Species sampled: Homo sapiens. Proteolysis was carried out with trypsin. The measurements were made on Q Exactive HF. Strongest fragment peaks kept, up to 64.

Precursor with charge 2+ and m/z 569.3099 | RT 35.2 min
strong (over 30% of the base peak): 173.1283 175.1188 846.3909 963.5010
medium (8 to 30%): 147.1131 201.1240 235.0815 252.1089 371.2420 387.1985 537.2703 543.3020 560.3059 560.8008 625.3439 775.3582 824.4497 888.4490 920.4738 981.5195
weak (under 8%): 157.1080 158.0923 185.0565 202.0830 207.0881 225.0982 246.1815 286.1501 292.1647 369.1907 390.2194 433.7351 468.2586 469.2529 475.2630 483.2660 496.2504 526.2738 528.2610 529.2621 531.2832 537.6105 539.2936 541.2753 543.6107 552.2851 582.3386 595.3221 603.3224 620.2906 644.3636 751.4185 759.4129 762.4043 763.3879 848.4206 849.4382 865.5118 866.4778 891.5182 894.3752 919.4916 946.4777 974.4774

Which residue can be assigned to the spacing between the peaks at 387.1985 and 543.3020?
The step is 156.1035; arginine (R) has residue mass 156.1011 and matches it.

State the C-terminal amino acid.
Arginine, R.

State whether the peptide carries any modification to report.
No.

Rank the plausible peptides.
* SIASHVRPDR: 0.99

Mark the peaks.
m/z 175.1188: y1
m/z 963.5010: b9
m/z 173.1283: a2
m/z 201.1240: b2
m/z 387.1985: y3
m/z 560.8008: parent-NH3²⁺
m/z 920.4738: y8-NH3
m/z 560.3059: parent-H2O²⁺
m/z 625.3439: y5-NH3
m/z 543.3020: y4
m/z 849.4382: y7-NH3
m/z 469.2529: y8²⁺
m/z 158.0923: y1-NH3
m/z 762.4043: y6-NH3
m/z 751.4185: b7
m/z 526.2738: y4-NH3
m/z 225.0982: int. SH
m/z 433.7351: y7²⁺
m/z 946.4777: b9-NH3
m/z 919.4916: y8-H2O
m/z 207.0881: int. SH-H2O
m/z 496.2504: b5
m/z 468.2586: a5
m/z 369.1907: y3-H2O
m/z 595.3221: b6
m/z 390.2194: y6²⁺
m/z 157.1080: y1-H2O

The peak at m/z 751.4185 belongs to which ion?
m/z 751.4185 corresponds to b7, i.e. the first 7 residues (SIASHVR), charge 1+.

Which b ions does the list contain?
b2, b5, b6, b7 and b9.

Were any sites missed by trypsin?
No missed cleavages.

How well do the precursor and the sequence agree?
Expected m/z 569.3098; deviation +0.2 ppm.